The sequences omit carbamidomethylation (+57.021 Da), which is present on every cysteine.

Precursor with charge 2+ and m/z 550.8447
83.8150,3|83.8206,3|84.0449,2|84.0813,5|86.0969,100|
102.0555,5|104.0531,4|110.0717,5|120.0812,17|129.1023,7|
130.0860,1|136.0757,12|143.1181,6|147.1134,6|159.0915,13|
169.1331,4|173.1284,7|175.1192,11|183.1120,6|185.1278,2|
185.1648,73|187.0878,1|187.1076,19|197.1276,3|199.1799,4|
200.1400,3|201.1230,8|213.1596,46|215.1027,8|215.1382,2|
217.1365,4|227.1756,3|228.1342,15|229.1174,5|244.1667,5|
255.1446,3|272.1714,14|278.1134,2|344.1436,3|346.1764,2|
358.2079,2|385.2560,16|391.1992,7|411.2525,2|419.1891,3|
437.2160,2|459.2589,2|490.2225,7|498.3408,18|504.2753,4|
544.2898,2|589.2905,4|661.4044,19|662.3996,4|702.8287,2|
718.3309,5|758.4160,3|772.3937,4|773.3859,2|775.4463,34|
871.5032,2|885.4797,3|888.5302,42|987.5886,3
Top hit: LVINYLLPR
Match confidence: firm
Competing matches: nothing close
Chemical formula: C53H89N13O12
Theoretical neutral mass: 1099.6754 Da
Explained intensity: 68%
Bonds covered: 7 of 8
Protein: Ig-like domain-containing protein (PSYICH_LOCUS12108, A0A9P0D7V3)
Residues: 110-118
Peaks accounted for: imm L/I 86.0969; a2 185.1648; b2 213.1596; y7 888.5302; y6 775.4463; y5 661.4044; y4 498.3408; y3 385.2560; internal-IN 228.1342; y2 272.1714; imm Y 136.0757; y1 175.1192; internal-INY 391.1992; internal-LL-CO 199.1799; y2-NH3 255.1446; internal-IN-CO 200.1400; y6-NH3 758.4160; internal-LL 227.1756; internal-NY 278.1134; y7-NH3 871.5032

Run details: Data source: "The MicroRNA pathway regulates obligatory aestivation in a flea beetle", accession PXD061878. The sample originates from Psylliodes chrysocephalus. Recorded for this sample: material: whole body, adult females (pool of 4). Proteolytic enzyme: trypsin. MS instrument: Q Exactive | fragmentation: HCD.